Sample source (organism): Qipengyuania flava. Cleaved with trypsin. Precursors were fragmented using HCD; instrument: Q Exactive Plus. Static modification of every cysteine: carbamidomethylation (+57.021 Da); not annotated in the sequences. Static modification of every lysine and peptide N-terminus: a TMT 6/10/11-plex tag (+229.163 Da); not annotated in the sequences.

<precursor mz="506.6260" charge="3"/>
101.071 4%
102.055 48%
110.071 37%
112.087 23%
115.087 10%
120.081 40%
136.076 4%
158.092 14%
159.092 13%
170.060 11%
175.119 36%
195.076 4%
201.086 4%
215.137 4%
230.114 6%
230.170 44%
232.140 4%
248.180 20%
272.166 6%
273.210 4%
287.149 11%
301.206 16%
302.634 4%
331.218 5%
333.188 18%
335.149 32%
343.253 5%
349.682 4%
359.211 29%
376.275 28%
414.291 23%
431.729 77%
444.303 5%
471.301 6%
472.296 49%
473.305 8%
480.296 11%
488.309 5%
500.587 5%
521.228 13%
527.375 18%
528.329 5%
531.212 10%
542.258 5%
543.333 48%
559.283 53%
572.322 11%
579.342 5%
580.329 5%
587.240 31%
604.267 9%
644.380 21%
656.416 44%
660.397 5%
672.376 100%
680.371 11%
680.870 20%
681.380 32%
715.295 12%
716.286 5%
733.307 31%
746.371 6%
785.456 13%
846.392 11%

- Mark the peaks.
  102.055	immonium E
112.087	immonium R-NH3
120.081	immonium F
158.092	y1-NH3
175.119	y1
230.170	cleaved tag
232.140	y2
273.210	a1
301.206	b1
333.188	y3
349.682	y6-NH3++
414.291	b2
431.729	y7++
480.296	b6++
527.375	b3
542.258	y5-NH3
559.283	y5
656.416	b4
672.376	b10++

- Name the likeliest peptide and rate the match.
  #1 ALLEFRPETGR, probability 99%